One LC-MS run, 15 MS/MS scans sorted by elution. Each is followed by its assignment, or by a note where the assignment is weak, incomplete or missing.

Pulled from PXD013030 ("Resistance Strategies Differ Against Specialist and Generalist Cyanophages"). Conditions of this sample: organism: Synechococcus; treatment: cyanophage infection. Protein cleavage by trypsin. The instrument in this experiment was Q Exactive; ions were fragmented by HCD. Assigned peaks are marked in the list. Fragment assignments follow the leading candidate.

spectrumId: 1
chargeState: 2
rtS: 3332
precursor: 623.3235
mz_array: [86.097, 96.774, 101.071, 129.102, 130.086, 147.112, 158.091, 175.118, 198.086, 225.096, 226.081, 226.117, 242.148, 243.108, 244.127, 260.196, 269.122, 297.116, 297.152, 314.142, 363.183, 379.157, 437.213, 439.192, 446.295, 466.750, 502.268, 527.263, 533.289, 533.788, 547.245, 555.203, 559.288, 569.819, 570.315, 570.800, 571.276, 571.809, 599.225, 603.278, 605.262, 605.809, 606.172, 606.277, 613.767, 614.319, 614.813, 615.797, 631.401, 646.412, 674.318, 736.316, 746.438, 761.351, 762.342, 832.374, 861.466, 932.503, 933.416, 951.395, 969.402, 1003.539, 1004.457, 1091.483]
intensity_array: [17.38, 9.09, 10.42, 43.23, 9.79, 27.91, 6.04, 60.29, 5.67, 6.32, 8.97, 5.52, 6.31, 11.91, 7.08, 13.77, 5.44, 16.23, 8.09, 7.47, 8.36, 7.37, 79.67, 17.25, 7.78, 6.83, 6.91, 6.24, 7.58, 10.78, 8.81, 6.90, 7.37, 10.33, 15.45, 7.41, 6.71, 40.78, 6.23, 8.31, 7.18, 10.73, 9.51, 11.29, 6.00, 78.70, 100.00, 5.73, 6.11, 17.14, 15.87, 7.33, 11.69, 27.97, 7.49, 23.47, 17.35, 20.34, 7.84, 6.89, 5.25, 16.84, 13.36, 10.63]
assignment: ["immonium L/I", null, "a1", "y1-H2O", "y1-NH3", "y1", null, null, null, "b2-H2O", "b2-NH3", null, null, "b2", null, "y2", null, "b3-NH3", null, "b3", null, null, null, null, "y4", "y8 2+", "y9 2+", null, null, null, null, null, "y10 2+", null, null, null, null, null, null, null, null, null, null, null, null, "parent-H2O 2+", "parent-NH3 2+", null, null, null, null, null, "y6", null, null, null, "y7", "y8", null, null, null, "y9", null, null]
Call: QNAADDK(+57.02)SVIK (confidence 0.70); alternatively none of these (confidence 0.30)

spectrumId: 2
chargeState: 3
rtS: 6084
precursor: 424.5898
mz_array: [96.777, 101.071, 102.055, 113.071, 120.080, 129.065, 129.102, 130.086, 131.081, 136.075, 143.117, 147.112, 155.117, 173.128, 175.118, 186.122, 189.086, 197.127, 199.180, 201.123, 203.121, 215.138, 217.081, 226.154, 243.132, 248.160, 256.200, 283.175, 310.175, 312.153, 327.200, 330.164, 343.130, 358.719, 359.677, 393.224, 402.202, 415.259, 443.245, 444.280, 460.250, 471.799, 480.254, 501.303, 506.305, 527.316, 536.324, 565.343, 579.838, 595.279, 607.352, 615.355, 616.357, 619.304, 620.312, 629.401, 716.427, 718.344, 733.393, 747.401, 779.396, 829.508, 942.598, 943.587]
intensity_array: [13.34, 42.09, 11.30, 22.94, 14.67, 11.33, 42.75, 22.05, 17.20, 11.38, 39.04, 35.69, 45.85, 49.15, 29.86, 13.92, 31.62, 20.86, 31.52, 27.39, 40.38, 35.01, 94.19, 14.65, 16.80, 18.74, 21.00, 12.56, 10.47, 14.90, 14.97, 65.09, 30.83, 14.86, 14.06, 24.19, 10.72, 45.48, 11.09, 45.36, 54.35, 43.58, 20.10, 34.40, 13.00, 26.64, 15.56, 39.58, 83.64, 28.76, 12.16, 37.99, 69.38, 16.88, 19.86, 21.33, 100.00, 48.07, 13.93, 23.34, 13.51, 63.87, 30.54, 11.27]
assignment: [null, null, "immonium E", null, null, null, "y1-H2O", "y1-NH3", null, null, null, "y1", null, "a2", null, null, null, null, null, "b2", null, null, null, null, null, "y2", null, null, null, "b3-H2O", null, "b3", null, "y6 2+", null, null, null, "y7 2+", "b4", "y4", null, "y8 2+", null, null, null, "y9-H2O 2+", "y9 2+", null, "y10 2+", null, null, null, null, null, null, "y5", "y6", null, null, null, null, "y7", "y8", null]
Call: LSELLSK(+57.02)PVTK (confidence 0.75); alternatively none of these (confidence 0.25)

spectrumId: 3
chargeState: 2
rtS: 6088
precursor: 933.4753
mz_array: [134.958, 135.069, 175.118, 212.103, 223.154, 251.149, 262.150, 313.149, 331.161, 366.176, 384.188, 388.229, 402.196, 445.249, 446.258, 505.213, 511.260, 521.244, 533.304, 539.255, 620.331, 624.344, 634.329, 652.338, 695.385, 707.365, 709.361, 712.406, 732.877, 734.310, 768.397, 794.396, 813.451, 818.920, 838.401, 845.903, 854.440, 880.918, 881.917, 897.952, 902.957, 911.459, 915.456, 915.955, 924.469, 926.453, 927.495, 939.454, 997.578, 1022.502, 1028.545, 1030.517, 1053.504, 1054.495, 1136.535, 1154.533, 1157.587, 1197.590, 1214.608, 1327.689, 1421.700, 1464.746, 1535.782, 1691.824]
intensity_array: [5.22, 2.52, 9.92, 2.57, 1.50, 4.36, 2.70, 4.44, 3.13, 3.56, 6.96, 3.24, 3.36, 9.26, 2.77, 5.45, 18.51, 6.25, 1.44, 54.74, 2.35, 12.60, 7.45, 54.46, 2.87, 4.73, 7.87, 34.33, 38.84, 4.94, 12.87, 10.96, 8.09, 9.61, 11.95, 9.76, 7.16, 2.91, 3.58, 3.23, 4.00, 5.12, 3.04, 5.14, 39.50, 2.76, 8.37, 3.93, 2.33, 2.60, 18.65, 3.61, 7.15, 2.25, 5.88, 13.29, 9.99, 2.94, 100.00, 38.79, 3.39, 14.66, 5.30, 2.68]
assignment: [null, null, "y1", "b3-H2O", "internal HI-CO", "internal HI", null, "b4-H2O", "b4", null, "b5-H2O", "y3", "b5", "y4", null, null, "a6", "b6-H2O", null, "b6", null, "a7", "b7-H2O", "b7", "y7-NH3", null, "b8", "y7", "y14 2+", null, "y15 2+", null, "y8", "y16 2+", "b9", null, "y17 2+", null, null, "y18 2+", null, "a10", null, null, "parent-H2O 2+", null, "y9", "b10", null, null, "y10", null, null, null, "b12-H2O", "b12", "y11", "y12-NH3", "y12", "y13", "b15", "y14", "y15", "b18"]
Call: ASATAHIGETNTPGLGGK(+27.99)R (confidence 0.90)
Precursor mass error: -1.7 ppm
Intensity explained: 86%
Residues whose order the peaks leave open: P13-L15, G17-K18

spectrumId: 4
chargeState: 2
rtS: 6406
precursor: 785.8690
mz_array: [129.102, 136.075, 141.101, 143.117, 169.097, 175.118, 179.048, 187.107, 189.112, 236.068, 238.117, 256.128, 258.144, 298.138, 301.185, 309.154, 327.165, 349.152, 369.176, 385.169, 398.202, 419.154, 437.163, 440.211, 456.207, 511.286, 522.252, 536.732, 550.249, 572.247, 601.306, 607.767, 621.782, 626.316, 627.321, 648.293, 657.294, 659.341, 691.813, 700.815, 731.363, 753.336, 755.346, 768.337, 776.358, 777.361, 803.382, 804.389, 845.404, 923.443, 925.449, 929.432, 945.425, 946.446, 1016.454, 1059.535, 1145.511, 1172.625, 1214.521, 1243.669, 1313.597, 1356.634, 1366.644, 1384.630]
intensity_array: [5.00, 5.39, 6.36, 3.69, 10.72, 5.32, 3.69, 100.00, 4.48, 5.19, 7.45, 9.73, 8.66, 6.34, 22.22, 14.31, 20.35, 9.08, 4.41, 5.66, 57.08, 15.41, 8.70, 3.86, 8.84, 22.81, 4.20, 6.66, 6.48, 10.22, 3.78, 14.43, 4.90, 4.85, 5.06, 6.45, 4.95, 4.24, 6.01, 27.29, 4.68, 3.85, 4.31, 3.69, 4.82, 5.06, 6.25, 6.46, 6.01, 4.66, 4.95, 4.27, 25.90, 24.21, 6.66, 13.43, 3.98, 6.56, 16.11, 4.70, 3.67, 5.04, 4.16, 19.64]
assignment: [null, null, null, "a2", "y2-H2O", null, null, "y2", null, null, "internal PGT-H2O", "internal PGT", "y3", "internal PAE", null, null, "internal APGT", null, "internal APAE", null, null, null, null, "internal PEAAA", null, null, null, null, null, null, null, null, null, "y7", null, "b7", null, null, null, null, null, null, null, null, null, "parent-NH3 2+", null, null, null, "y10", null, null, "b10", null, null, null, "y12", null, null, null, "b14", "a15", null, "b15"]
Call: VAPGTEAPAEPEAAAPA + a sodium ion in place of a proton (+21.982 Da) (site open) (confidence 0.40); alternatively none of these (confidence 0.60)

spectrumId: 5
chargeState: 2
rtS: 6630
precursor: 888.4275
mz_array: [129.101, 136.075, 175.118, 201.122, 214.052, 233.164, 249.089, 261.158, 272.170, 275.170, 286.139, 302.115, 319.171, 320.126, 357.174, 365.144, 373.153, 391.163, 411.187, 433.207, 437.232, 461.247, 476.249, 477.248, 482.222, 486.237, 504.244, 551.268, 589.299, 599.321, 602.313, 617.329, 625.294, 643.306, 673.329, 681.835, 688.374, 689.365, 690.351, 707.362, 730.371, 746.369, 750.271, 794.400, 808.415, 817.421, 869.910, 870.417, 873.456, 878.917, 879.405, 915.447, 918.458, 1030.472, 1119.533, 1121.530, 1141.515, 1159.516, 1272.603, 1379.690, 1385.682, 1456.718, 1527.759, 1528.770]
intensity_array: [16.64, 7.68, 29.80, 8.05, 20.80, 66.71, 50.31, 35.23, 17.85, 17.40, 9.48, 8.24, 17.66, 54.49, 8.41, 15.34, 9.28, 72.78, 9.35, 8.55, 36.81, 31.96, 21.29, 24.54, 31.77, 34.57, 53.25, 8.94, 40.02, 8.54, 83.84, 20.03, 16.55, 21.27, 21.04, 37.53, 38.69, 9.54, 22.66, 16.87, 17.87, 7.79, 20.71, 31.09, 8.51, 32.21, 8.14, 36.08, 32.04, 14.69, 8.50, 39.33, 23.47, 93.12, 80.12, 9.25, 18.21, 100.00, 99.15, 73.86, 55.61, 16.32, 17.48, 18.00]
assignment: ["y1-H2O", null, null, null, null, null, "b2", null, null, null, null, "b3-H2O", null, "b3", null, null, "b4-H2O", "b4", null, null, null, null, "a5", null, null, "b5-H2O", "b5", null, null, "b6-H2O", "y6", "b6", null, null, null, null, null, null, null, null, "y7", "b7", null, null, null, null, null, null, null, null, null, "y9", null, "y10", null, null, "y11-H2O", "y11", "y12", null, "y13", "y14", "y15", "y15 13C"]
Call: TM(+15.99)AALLEN(+0.98)GQQPDGSVK (confidence 0.99)
Precursor mass error: -0.2 ppm
Intensity explained: 48%
Residues whose order the peaks leave open: T1-M2, G9-Q10, P12-K17

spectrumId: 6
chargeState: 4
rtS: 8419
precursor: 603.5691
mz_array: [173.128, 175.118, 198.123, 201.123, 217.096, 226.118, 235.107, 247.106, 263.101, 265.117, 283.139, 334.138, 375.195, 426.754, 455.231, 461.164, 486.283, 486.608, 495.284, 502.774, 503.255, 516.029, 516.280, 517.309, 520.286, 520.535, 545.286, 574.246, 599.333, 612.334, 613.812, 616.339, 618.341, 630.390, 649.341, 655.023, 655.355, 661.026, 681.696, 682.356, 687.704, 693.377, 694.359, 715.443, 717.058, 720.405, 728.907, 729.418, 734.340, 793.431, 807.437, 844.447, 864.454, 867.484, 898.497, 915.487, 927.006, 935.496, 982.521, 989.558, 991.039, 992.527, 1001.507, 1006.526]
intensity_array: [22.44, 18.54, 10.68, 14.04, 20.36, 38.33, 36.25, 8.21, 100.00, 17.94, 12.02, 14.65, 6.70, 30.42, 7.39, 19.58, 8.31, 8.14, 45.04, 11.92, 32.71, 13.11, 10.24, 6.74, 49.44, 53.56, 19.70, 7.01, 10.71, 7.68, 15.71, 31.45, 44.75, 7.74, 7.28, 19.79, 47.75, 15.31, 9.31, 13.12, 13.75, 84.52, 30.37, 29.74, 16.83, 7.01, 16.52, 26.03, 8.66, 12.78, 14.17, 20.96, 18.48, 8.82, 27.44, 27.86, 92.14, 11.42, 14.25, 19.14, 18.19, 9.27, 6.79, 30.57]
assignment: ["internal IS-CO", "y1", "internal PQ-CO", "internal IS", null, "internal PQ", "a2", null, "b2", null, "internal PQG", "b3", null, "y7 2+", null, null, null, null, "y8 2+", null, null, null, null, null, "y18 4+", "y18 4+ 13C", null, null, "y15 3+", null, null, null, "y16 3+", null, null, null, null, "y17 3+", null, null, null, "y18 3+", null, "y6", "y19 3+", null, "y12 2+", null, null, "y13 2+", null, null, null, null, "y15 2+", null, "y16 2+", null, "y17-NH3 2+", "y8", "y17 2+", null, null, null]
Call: FDAPQGPIEVRPN(+0.98)HHISQIVR (confidence 0.90)
Precursor mass error: -1.4 ppm
Intensity explained: 59%
Residues whose order the peaks leave open: F1-D2, P7-I8, V10-N13, I16-V20

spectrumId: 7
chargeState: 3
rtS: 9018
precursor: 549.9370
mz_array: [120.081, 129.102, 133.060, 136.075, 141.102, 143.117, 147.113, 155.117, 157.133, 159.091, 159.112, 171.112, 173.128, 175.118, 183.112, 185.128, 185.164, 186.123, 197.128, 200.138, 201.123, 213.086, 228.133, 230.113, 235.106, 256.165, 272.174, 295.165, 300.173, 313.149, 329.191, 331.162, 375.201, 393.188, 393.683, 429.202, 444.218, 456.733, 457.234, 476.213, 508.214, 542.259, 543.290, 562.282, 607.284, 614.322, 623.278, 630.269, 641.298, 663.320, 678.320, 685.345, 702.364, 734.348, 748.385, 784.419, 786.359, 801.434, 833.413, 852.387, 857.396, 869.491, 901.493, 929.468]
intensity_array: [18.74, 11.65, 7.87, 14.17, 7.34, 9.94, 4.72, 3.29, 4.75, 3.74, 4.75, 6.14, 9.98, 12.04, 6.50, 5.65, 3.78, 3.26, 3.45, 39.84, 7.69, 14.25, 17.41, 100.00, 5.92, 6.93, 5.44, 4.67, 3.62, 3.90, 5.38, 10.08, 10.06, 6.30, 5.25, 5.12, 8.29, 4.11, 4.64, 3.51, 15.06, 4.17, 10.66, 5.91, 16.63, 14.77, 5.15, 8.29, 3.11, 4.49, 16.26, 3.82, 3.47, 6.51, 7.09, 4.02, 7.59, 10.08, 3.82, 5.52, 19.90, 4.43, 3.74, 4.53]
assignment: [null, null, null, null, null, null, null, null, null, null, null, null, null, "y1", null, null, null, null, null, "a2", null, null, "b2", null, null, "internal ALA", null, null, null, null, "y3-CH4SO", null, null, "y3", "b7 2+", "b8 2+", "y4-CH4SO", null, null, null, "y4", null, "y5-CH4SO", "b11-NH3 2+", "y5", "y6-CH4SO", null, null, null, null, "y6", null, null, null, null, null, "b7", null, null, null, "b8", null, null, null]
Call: (+57.02)-GLKDEADALAVDAM(+15.99)R (confidence 0.20); alternatively GLKDEAD(+57.02)ALAVDAM(+15.99)R (confidence 0.20); alternatively GLK(+57.02)DEADALAVDAM(+15.99)R (confidence 0.20); alternatively GLKDE(+57.02)ADALAVDAM(+15.99)R (confidence 0.05); alternatively none of these (confidence 0.35)
The fragments leave the site open.

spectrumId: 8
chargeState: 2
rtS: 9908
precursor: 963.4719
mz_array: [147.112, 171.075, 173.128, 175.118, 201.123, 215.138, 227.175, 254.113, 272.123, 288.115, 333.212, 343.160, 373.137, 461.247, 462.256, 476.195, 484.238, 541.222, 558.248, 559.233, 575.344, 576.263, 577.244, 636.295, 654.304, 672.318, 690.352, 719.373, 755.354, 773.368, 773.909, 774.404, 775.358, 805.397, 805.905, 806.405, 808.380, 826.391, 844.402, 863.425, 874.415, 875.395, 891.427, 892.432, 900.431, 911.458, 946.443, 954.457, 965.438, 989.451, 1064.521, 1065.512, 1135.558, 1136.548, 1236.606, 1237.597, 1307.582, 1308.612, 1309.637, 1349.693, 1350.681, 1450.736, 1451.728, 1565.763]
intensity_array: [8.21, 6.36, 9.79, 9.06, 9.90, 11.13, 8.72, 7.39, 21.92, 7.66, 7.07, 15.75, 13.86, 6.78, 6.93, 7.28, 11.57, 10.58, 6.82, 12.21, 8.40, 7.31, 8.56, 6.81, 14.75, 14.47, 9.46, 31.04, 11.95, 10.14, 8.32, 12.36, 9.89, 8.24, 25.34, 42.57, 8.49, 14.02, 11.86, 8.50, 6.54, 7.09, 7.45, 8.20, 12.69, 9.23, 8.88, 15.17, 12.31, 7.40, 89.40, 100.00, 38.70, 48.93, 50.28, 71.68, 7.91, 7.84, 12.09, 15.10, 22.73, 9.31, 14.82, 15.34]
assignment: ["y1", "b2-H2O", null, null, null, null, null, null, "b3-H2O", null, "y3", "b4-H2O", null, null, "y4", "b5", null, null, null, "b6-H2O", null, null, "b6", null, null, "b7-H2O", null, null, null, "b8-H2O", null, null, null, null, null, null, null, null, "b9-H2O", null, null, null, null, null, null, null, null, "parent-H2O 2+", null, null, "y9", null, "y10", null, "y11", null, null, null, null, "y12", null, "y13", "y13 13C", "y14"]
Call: STTAN(+0.98)TLTAPYNDLESVK (confidence 0.98)
Precursor mass error: +1.4 ppm
Intensity explained: 35%
Residues whose order the peaks leave open: S1-A4, P10-L14, S16-V17

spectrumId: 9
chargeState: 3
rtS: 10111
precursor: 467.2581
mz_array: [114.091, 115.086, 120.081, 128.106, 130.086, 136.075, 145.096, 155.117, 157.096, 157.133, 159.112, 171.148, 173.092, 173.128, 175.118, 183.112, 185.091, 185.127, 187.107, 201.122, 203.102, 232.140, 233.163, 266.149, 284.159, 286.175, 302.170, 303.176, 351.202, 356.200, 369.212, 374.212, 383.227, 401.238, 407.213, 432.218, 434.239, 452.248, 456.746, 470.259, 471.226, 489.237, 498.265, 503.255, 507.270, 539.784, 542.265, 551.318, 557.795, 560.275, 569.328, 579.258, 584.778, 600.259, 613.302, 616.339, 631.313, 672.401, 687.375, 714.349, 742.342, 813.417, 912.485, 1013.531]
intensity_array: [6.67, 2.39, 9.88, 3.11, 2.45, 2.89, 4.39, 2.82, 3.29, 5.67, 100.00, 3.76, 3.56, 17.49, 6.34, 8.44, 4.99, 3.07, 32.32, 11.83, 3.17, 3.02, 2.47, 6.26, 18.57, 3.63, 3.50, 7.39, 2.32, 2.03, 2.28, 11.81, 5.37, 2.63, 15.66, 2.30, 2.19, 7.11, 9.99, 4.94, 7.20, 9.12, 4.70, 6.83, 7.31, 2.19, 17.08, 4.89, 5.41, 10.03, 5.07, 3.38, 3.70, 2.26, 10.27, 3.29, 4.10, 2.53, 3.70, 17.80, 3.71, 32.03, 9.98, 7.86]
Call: unknown

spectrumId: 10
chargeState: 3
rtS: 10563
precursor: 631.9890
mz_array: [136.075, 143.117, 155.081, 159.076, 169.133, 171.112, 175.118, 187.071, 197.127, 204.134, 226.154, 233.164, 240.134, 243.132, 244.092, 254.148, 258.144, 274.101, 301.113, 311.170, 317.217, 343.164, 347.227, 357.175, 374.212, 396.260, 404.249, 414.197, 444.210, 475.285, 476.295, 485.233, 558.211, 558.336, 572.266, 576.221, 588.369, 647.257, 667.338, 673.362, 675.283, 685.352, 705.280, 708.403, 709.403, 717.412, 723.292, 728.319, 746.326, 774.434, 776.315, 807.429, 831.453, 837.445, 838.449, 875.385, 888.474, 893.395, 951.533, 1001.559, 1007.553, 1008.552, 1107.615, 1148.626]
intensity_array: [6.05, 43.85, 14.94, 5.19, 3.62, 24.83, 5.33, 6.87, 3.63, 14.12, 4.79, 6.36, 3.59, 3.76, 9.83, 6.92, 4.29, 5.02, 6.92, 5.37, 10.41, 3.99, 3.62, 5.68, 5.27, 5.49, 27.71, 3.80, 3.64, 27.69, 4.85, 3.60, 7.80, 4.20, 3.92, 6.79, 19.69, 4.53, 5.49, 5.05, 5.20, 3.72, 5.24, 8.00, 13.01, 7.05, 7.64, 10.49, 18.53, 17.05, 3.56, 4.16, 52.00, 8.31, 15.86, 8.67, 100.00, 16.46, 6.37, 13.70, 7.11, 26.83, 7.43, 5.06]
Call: no peptide assigned

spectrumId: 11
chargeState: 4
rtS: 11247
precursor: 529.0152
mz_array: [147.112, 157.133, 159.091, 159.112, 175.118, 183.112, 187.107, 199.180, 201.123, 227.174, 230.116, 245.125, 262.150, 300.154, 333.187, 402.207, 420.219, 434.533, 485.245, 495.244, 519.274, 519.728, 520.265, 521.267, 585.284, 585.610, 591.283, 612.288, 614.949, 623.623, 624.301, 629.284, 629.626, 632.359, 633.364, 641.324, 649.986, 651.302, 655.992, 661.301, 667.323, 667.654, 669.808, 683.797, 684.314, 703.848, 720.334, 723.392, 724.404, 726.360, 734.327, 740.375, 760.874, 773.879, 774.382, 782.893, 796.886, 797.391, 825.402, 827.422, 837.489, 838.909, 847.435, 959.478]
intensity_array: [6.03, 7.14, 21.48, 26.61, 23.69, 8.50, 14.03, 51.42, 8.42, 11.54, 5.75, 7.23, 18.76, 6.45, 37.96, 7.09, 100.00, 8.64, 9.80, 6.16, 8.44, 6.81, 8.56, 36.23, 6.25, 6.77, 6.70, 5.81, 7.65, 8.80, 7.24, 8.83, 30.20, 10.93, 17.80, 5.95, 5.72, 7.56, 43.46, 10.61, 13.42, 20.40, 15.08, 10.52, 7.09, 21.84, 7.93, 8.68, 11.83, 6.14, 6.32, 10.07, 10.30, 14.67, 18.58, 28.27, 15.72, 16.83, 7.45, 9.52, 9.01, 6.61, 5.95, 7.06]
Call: unidentified

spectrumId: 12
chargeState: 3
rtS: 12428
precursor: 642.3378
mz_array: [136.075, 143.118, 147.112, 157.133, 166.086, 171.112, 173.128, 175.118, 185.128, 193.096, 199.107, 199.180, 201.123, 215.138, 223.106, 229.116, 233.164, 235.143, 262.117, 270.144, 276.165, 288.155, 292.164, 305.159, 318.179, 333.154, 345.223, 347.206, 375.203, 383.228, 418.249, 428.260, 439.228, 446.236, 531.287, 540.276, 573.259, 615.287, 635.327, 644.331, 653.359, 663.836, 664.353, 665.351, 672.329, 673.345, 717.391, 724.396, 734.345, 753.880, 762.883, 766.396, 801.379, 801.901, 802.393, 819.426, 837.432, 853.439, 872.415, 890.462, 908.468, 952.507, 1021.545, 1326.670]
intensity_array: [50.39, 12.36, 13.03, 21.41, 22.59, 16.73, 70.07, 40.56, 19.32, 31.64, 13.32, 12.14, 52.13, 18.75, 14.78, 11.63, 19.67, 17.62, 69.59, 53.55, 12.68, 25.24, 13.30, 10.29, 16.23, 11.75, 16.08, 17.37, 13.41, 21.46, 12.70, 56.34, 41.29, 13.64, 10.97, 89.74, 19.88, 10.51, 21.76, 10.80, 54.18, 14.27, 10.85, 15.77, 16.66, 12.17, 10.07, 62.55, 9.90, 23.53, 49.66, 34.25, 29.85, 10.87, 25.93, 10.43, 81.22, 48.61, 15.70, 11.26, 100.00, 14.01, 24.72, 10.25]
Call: no peptide assigned

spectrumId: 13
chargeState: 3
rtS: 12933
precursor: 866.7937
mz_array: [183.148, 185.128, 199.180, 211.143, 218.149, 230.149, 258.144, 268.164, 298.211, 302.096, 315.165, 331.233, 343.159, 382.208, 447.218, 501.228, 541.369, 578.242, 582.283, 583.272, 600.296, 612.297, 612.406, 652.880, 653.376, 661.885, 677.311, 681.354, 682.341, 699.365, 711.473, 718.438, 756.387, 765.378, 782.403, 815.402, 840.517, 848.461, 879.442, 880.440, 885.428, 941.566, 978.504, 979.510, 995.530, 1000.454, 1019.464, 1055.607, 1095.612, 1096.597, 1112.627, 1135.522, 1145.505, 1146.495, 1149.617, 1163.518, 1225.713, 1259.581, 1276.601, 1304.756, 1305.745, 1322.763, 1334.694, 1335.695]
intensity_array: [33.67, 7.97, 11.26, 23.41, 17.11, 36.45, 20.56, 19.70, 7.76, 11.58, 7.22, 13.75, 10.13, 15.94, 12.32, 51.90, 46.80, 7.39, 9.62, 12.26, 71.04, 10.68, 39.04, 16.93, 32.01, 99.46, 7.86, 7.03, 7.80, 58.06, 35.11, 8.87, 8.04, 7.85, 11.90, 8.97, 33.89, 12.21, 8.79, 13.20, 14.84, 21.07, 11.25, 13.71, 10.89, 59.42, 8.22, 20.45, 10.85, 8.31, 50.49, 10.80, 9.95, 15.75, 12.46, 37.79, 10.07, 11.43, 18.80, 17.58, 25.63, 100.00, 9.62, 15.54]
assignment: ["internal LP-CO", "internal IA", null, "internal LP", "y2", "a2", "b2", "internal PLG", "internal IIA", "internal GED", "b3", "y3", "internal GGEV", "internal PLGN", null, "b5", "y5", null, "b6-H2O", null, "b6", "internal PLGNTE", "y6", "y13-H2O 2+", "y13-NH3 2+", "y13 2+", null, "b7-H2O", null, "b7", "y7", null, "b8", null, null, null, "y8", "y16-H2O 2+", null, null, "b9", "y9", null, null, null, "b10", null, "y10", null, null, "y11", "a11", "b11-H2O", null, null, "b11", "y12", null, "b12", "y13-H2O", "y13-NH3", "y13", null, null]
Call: (+57.02)-SLGGEVVGEDYLPLGNTEVAPIIAK (confidence 0.40); alternatively SLGGE(+57.02)VVGEDYLPLGNTEVAPIIAK (confidence 0.20); alternatively none of these (confidence 0.40)
The fragments leave the site open.

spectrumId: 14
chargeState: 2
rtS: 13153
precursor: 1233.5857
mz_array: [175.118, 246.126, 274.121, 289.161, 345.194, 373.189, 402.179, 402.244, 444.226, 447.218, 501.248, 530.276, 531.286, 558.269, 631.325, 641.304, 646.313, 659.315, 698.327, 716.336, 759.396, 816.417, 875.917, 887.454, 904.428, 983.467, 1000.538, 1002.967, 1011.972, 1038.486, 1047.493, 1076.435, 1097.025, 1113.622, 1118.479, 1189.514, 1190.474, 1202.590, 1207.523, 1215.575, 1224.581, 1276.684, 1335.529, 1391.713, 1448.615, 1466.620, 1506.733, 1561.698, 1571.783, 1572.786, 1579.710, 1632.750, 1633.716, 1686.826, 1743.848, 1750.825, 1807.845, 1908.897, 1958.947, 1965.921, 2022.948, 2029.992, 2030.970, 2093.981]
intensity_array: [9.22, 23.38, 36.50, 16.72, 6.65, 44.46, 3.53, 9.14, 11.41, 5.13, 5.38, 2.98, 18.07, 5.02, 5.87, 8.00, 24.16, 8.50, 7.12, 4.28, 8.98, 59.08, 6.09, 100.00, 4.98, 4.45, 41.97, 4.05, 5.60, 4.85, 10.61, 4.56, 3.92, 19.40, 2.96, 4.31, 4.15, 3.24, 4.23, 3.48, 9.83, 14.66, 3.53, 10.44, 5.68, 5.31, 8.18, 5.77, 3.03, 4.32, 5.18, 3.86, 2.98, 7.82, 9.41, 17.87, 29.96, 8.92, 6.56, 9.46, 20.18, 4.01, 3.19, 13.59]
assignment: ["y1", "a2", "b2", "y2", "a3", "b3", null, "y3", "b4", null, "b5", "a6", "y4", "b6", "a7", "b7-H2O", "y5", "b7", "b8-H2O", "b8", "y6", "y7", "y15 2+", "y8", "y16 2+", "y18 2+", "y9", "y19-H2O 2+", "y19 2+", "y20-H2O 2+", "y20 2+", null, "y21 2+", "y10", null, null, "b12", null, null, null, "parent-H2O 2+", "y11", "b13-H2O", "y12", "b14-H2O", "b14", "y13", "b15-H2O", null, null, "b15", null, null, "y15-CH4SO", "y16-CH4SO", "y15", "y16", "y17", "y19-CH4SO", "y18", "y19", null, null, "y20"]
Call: C(+57.02)LVAGGTGPM(+15.99)DDYLIAGLDEINR (confidence 0.95)
Precursor mass error: +0.1 ppm
Intensity explained: 93%
Specificity: one end was not made by the enzyme
Residues whose order the peaks leave open: C1-L2, P9-M10

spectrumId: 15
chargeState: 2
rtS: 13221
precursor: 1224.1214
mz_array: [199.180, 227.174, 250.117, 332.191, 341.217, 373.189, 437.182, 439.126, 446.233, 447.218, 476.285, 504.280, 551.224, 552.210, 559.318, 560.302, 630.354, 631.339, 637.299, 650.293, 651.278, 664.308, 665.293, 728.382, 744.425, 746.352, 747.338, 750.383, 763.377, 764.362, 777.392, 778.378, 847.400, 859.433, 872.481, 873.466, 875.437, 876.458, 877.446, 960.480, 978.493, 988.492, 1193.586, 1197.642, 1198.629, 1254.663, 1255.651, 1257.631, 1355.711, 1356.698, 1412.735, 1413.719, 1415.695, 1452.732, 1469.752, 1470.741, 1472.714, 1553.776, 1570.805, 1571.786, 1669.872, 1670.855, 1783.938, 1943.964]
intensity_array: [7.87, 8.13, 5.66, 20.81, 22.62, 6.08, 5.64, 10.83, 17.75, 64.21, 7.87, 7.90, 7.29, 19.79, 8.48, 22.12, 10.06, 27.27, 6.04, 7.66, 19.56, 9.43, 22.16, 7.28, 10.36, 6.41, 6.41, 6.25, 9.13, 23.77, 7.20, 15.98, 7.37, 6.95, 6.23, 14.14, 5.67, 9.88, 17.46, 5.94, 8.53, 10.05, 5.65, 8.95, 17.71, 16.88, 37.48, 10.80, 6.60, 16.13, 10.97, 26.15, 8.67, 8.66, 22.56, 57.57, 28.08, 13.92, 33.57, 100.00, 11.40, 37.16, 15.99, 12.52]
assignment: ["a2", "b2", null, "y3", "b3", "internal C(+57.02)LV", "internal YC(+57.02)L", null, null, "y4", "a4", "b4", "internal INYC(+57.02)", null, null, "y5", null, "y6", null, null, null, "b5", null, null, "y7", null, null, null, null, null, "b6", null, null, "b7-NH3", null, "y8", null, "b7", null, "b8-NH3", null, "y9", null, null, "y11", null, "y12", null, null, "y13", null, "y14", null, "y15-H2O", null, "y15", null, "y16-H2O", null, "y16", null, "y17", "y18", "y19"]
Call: LINYC(+57.02)LVTGGTGPLDELAIN(+0.98)GQK (confidence 0.98)
Precursor mass error: -5.4 ppm
Intensity explained: 60%
Residues whose order the peaks leave open: P13-L14, G21-K23